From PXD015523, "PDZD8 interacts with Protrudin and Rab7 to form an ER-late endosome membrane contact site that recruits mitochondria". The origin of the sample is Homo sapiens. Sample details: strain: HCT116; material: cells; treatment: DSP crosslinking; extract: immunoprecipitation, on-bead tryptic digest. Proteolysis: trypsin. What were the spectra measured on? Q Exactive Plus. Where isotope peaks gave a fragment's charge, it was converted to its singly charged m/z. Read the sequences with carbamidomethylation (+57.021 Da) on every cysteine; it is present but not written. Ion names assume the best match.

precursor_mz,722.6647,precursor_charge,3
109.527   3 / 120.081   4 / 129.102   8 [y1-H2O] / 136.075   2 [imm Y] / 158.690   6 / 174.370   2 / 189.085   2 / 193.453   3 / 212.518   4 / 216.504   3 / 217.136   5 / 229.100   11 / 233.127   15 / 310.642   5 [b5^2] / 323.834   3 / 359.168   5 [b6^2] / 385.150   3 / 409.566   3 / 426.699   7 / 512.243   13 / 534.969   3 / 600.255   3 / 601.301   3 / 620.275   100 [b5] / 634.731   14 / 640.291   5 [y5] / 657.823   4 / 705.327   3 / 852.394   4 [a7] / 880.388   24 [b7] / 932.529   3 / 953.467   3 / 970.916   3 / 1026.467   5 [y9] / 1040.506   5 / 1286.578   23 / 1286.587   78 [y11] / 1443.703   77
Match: ARDYNPYPYSDAINTYDK (90%)
Error: +1.0 ppm; Share of listed intensity explained: 51%; Bonds covered: 5 of 17; From protein: CLIP-associating protein 1 (CLASP1, Q7Z460); Position in protein: 1261-1278; Protein's organism: Homo sapiens